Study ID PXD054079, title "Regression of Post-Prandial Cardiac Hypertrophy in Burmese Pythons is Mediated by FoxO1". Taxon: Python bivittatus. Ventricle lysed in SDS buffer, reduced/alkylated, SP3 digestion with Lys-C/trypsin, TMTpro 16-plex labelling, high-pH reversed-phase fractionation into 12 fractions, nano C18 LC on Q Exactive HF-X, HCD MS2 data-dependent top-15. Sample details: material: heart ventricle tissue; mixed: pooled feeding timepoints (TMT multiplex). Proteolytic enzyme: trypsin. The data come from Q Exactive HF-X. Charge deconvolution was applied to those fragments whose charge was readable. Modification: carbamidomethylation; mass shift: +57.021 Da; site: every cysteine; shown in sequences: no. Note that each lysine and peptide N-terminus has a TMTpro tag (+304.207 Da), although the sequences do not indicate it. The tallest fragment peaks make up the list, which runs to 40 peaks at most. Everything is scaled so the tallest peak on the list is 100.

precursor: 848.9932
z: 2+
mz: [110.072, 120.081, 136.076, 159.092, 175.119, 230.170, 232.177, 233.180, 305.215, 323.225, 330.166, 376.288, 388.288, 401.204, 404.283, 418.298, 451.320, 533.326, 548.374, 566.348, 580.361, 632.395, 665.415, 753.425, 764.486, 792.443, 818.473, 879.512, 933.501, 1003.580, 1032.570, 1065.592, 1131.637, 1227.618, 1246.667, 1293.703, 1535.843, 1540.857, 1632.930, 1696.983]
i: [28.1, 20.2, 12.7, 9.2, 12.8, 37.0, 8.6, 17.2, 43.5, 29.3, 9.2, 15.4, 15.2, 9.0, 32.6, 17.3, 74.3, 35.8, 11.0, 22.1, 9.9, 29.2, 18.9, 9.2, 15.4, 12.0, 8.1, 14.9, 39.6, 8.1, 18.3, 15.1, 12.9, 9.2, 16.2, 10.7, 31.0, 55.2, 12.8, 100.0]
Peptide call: VEVWDVVDK [confident]
Formula: C66[13C]14H127N13[15N]4O22
Monoisotopic mass: 1695.9693 Da
Share of listed intensity explained: 59%
Backbone bonds with an ion: 8 of 8
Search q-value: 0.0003
From protein: Rab-like protein 6 (RABL6, A0A9F5IQS6)
Protein positions: 96-104
Taxon: Python bivittatus
Measured neutral mass: 1695.972 Da
Explained peaks: y1 451.320, y2 566.348, y3 665.415, y4 764.486, y5 879.512, y6 1065.592, y8 1293.703, b1 404.283, b2 533.326, b3 632.395, b4 818.473, b5 933.501, b6 1032.570, b7 1131.637, b8 1246.667, a1 376.288, precursor 1696.983, imm(W) 159.092, tag ion 305.215